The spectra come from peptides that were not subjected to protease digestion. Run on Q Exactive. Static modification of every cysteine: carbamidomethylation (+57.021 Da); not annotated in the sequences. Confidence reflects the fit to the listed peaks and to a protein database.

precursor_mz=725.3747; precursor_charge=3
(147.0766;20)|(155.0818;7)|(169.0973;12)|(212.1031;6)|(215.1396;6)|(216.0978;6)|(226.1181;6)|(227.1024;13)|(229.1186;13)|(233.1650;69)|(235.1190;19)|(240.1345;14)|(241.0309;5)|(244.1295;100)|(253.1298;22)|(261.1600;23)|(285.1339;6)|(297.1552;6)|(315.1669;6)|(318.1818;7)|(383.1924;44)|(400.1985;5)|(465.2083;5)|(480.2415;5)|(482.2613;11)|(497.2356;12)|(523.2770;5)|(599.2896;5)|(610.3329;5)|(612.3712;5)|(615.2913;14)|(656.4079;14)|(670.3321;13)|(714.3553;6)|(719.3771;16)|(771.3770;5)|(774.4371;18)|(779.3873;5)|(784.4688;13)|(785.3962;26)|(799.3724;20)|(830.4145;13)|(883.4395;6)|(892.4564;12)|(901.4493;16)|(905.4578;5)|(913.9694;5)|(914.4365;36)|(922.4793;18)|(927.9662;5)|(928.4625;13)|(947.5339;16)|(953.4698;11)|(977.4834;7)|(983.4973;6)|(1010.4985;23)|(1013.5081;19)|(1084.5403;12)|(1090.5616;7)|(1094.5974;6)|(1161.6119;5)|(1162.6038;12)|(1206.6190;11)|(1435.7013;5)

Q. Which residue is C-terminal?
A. Proline, i.e. P.

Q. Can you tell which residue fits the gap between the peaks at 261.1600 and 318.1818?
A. Observed 57.0218, residue mass 57.0215, matched to glycine (G).

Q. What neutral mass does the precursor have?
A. Multiplying (m/z − 1.00728) by 3 gives a neutral mass of 2173.102 Da.

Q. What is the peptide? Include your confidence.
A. IFGYKQQGPAAVEAVNTFHP, almost certain

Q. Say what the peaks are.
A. 226.12 internal GPA, 233.17 a2, 235.12 y2-H2O, 240.13 internal PAA, 253.13 y2, 261.16 b2, 297.16 internal GPAA, 315.17 internal VNT, 318.18 b3, 400.20 y3, 615.29 y5, 714.36 y6, 719.38 p-H2O³⁺, 785.40 y7, 905.46 b8-NH3, 914.44 y8, 922.48 b8, 1013.51 y9, 1084.54 y10, 1090.56 b10, 1161.61 b11

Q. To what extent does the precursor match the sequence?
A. The expected m/z is 725.3725, making the error +3.0 ppm.

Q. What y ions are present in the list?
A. y2, y3, y5, y6, y7, y8, y9 and y10.

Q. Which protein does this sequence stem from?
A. WD repeat- and FYVE domain-containing protein 4 (Wdfy4, E9Q2M9, Mus musculus), residues 2757 to 2776.

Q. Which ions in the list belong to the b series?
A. b2, b3, b8, b10 and b11.